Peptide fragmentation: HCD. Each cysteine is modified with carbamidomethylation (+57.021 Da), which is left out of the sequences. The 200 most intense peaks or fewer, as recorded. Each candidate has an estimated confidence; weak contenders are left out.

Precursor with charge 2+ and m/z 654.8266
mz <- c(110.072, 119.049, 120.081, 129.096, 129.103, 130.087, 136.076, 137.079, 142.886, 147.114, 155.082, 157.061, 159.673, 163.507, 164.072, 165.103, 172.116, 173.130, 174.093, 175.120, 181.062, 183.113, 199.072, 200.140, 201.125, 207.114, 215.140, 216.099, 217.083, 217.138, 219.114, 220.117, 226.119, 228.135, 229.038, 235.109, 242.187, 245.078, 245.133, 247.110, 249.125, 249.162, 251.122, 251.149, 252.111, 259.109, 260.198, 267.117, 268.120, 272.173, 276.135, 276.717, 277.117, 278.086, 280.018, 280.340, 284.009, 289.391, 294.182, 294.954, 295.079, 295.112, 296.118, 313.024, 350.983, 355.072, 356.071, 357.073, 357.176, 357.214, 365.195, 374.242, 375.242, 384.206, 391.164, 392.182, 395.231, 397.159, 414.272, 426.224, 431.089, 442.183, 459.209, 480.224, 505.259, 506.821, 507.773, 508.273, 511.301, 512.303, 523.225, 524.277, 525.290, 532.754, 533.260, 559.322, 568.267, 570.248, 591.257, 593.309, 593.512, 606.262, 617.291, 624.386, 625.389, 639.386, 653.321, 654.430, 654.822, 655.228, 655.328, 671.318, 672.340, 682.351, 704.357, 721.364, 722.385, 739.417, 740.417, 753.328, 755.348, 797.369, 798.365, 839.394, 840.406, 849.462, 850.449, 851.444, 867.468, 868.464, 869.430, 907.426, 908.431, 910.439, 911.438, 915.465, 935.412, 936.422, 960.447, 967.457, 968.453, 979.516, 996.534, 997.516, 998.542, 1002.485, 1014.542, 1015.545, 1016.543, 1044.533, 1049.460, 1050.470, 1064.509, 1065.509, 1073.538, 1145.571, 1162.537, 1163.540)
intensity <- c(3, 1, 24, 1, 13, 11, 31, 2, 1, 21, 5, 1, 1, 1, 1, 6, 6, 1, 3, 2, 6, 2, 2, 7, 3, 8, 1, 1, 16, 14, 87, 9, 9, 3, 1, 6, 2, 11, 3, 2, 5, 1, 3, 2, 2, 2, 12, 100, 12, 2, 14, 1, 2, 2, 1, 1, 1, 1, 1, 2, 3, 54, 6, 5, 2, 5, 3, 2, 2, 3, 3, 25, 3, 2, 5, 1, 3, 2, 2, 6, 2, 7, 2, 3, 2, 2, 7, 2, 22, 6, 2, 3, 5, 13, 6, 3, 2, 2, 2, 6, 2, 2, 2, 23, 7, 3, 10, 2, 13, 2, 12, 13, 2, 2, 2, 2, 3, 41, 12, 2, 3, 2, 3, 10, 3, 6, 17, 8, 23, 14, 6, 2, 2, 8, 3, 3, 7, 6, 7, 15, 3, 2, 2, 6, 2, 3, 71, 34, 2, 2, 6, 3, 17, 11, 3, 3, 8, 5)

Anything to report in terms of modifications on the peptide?
Nope.

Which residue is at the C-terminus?
It is lysine (K).

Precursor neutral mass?
1307.639 Da; that is (m/z − 1.00728) times 2.

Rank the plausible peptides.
{"YMFQDLHNLK": "almost certain, 99%"}

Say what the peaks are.
110.072 H immonium, 120.081 F immonium, 129.103 y1-H2O, 130.087 y1-NH3, 136.076 Y immonium, 137.079 Y immonium isotope, 147.114 y1, 200.140 int NL-CO, 228.135 int NL, 242.187 y2-H2O, 252.111 int HN, 260.198 y2, 267.117 a2, 268.120 a2 isotope, 276.135 int FQ, 295.112 b2, 296.118 b2 isotope, 357.176 int QDL, 357.214 y3-NH3, 365.195 int LHN, 374.242 y3, 375.242 y3 isotope, 391.164 int FQD, 442.183 b3, 459.209 b7-H2O 2+, 480.224 int DLHN, 507.773 y8 2+, 508.273 y8 2+ isotope, 511.301 y4, 512.303 y4 isotope, 570.248 b4, 624.386 y5, 625.389 y5 isotope, 654.822 prec 2+, 655.328 prec 2+ isotope, 722.385 y6-NH3, 739.417 y6, 740.417 y6 isotope, 798.365 b6, 849.462 y7-H2O, 850.449 y7-NH3, 867.468 y7, 868.464 y7 isotope, 935.412 b7, 936.422 b7 isotope, 996.534 y8-H2O, 997.516 y8-NH3, 1014.542 y8, 1015.545 y8 isotope, 1016.543 y8 2nd isotope, 1049.460 b8, 1050.470 b8 isotope, 1145.571 y9, 1162.537 b9, 1163.540 b9 isotope